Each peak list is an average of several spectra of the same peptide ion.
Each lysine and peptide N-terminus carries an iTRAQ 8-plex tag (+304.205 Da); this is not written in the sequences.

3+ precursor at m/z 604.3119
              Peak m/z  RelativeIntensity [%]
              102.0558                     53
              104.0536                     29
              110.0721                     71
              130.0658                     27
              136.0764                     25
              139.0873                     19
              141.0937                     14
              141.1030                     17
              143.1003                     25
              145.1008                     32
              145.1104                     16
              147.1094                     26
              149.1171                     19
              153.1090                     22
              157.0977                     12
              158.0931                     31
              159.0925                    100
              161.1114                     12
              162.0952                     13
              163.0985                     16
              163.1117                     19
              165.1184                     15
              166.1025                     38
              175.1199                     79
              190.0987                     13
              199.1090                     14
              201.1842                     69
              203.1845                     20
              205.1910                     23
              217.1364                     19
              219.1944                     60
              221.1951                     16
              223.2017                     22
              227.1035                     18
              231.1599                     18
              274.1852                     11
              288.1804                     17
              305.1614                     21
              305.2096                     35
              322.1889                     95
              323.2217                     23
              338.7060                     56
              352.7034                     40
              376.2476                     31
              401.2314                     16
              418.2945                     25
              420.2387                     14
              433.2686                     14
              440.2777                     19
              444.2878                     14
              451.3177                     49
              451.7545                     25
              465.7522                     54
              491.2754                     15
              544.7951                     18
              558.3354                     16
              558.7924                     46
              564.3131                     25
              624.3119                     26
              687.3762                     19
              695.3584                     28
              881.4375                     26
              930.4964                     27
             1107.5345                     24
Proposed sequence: RNEPEWMLEFR
Probability: 0.99
Alternative assignments: -
Formula: C74[13C]7H123N22[15N]O22S | Monoisotopic mass: 1809.9139 Da | Matched intensity: 45% | From protein: Iron-sulfur cluster assembly protein SufB (sufB, P77522) | Residues: 50-60 | Taxon: Escherichia coli | Stretches of unproven order: L8-E9
Assigned peaks: imm W = 159.09, y2 = 322.19, y1 = 175.12, b5++ = 465.75, imm E = 102.06, b6++ = 558.79, b3++ = 352.70, intact tag = 305.21, y1-NH3 = 158.09, imm M = 104.05, y5 = 695.36, b5 = 930.50, y6 = 881.44, b7++ = 624.31, y4 = 564.31, y8 = 1107.53, y2-NH3 = 305.16, b3-NH3 = 687.38, b1++ = 231.16, b2++ = 288.18, b4++ = 401.23, b2-NH3 = 558.34

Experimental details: Organism(s): Escherichia coli. The peptide ions were fragmented by HCD.